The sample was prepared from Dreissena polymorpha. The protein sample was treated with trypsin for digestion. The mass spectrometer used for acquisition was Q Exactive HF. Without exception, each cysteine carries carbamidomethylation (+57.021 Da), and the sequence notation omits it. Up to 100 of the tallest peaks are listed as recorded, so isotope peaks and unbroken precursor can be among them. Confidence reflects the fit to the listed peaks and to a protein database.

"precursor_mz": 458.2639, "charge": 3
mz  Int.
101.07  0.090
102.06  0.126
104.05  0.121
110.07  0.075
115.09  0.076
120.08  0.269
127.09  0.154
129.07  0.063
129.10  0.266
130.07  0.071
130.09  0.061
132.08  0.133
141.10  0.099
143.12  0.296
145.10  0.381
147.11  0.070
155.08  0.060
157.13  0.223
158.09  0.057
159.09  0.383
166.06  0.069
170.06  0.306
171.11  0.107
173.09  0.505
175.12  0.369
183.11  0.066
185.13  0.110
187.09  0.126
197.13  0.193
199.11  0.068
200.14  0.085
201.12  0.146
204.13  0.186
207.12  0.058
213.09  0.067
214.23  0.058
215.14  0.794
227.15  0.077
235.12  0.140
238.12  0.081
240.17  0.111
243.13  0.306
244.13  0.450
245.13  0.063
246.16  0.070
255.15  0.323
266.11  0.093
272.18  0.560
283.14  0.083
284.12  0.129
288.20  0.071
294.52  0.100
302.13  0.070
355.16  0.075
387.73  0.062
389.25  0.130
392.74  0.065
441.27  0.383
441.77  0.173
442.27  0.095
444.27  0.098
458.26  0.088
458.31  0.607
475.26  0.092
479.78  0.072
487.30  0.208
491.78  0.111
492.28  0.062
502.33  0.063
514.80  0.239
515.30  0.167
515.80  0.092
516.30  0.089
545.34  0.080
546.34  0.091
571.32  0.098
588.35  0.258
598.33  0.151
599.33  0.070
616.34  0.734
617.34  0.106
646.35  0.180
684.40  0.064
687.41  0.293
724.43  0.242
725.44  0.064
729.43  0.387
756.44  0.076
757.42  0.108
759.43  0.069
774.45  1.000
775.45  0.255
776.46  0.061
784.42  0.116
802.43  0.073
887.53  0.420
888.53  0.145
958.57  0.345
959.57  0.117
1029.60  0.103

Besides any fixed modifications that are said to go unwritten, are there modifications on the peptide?
No modifications to list.

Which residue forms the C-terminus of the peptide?
Lysine (K)

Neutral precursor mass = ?
That works out to 1371.770 Da: (m/z − 1.00728) × 3.

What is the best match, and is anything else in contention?
- IETAALSVIRDGK	99%

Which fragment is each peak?
| m/z | ion |
|---|---|
| 102.06 | Imm-E |
| 129.10 | y1-H2O+ |
| 130.09 | y1-NH3+ |
| 147.11 | y1+ |
| 204.13 | y2+ |
| 215.14 | a2+ |
| 243.13 | b2+ |
| 244.13 | int. TAA |
| 245.13 | int. TAA iso1 |
| 302.13 | y3-NH3+ |
| 387.73 | y7++ |
| 444.27 | y8++ |
| 475.26 | y4+ |
| 479.78 | y9++ |
| 571.32 | y5-NH3+ |
| 588.35 | y5+ |
| 687.41 | y6+ |
| 756.44 | y7-H2O+ |
| 757.42 | y7-NH3+ |
| 774.45 | y7+ |
| 775.45 | y7+ iso1 |
| 776.46 | y7+ iso2 |
| 887.53 | y8+ |
| 888.53 | y8+ iso1 |
| 958.57 | y9+ |
| 959.57 | y9+ iso1 |
| 1029.60 | y10+ |

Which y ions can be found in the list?
y1, y2, y4, y5, y6, y7, y8, y9 and y10.

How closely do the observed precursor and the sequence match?
Calculated m/z: 458.2647; error: -1.7 ppm.

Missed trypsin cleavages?
After R10; 1 in total.